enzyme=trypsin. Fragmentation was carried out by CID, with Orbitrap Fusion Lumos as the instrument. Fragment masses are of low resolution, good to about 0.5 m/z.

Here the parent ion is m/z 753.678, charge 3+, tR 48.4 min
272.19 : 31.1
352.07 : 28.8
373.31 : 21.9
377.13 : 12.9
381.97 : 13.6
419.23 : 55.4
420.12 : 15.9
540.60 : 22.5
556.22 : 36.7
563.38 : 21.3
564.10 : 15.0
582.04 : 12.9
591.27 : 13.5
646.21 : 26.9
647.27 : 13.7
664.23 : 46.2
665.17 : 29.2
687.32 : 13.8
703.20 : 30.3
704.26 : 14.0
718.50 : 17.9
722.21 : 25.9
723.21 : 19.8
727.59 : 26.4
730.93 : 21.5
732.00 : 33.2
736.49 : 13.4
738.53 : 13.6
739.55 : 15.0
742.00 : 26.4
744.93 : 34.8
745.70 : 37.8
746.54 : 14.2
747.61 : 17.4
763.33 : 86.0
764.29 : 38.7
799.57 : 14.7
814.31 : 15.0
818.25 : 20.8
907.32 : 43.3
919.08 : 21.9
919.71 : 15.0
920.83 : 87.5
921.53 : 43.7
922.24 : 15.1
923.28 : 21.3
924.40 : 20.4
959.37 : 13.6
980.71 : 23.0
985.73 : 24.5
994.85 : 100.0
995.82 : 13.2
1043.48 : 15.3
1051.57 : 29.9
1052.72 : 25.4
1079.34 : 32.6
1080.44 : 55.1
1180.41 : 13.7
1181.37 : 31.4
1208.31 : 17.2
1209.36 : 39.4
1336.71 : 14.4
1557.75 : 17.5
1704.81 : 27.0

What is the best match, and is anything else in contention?
1. (tmt)-DFATVC(cam)QEC(cam)TDFHFPR | 99%

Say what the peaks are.
- y(2), 272.19
- y(5)²⁺, 352.07
- y(3), 419.23
- y(3) isotope, 420.12
- y(8)²⁺, 540.60
- y(4), 556.22
- b(3), 563.38
- b(8)²⁺, 591.27
- b(4)-H2O, 646.21
- b(4)-H2O isotope, 647.27
- b(4), 664.23
- y(5), 703.20
- y(5) isotope, 704.26
- precursor-H2O³⁺, 747.61
- b(5), 763.33
- b(5) isotope, 764.29
- y(6), 818.25
- b(13)²⁺, 920.83
- b(6), 923.28
- b(14)²⁺, 994.85
- b(7), 1051.57
- b(7) isotope, 1052.72
- y(8), 1079.34
- b(8), 1180.41
- y(9), 1208.31
- y(10), 1336.71